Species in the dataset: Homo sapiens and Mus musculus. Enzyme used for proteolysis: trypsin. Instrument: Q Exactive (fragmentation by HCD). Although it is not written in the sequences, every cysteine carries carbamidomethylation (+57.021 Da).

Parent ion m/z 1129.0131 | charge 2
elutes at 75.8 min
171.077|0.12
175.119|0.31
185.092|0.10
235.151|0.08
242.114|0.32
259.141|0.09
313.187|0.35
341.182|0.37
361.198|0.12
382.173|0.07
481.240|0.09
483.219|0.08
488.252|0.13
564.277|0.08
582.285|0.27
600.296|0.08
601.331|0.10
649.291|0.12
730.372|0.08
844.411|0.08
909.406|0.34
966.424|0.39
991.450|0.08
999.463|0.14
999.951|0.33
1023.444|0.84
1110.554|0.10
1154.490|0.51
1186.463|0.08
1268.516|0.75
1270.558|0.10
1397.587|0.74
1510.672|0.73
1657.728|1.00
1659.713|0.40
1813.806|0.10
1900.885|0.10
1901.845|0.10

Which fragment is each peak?
175.119: y1 +R, 361.198: y2 +W, 649.291: y4 +CQ, 909.406: y6 +PY, 966.424: y7 +G, 1023.444: y8 +G, 1154.490: y9 +M, 1268.516: y10 +N, 1397.587: y11 +E, 1510.672: y12 +L, 1657.728: y13 +F, 1813.806: y15 +GV, 999.463: y17(2+) +PS, 600.296: b7, 171.077: b2-H2O, 242.114: b3-H2O, 483.219: b6-H2O, 582.285: b7-H2O, 185.092: int. PS, 341.182: int. PSGV, 488.252: int. PSGVF, 601.331: int. PSGVFL

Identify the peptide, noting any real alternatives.
TSAPSGVFLENMGGPYCQWR (99%)

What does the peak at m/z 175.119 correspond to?
Peak at m/z 175.119, assigned y1: the last residue (R), charge 1+.

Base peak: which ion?
Peak at m/z 1657.728, assigned y13: the last 13 residues (FLENMGGPYCQWR), charge 1+.